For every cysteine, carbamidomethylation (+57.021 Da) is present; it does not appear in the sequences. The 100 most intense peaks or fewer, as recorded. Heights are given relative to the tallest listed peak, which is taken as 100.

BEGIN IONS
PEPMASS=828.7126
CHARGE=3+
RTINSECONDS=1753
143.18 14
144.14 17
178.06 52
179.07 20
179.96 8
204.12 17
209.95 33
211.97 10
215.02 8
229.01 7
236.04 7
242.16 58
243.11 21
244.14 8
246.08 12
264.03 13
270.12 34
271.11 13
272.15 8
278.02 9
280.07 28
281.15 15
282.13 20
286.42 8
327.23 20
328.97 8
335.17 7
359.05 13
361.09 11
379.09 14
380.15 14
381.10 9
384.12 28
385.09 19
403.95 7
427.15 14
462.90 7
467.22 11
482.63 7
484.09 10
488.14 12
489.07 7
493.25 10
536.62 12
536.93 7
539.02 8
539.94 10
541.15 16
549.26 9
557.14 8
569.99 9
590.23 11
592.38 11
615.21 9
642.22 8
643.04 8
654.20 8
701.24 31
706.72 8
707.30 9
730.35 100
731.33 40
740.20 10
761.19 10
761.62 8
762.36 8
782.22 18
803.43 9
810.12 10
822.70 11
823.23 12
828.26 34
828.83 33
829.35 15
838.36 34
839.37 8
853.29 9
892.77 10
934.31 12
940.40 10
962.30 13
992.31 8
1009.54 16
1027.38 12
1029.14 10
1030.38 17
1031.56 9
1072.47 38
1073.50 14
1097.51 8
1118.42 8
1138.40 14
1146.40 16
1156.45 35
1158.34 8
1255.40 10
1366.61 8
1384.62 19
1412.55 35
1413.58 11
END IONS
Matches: {"CICRPGFAPSHEPHHCTPARP": "99%"}
PTMs: only the fixed ones
Elemental formula: C105H158N36O29S3
Calculated mass: 2483.1158 Da
Mass error: +0.1 ppm
Matched intensity: 19%
Cleavages seen: 8 of 20
Precursor neutral mass: 2483.116 Da
Specificity: one end was not made by the enzyme
Order taken from the database: C1-R4, P5-A8, P9-S10, P13-H14, T17-P21
Ion assignments: 1072.47 y9+, 1412.55 b12+, 838.36 y7+, 701.24 y6+, 541.15 y5+, 1146.40 b10+, 1073.50 y9+ iso1, 962.30 b8+, 246.08 a2+, 1413.58 b12+ iso1, 590.23 b4+, 822.70 precursor-H2O+++, 892.77 b15++, 707.30 b12++, 839.37 y7+ iso1, 642.22 b11++, 761.62 y13++, 536.93 y9++

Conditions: Cleavage enzyme: trypsin. Ion dissociation was performed by HCD. Fragment tolerance: 0.5 m/z.